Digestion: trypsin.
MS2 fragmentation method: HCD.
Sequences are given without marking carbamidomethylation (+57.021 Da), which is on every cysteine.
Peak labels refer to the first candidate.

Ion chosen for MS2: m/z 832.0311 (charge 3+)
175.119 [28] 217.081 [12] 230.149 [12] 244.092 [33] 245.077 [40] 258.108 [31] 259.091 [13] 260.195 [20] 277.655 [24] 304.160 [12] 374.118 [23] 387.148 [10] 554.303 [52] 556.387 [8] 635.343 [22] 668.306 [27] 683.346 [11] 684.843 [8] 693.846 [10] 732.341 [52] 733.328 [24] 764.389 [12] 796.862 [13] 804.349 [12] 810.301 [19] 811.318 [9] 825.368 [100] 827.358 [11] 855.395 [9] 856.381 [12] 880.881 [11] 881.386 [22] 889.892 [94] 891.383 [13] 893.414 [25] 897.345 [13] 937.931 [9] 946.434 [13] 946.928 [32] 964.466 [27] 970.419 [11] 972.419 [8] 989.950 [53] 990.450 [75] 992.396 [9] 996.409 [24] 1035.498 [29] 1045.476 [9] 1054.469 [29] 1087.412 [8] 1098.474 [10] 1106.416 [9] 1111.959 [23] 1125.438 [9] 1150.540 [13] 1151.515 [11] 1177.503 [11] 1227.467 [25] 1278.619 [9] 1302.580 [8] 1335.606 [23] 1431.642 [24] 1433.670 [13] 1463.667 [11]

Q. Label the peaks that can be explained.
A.
175.119,y1
635.343,y6
764.389,y7
964.466,y9
1035.498,y10
1150.540,y11
1335.606,y14
668.306,y14++
1463.667,y16
732.341,y16++
796.862,y17++
825.368,y18++
889.892,y19++
946.434,y20++
989.950,y21++
1054.469,y22++
258.108,b3
387.148,b4
880.881,y19-H2O++
881.386,y19-NH3++
937.931,y20-NH3++
1045.476,y22-H2O++
217.081,ES internal
230.149,TK internal
244.092,GEG internal
245.077,DE internal
259.091,EE internal
374.118,DEE internal
990.450,y21++ 13C

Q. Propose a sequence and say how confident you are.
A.
- AADEESLEGEGAGGADAAEESSGTKR [99%]

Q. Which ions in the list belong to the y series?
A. y1, y6, y7, y9, y10, y11, y14, y16, y17, y18, y19, y20, y21 and y22.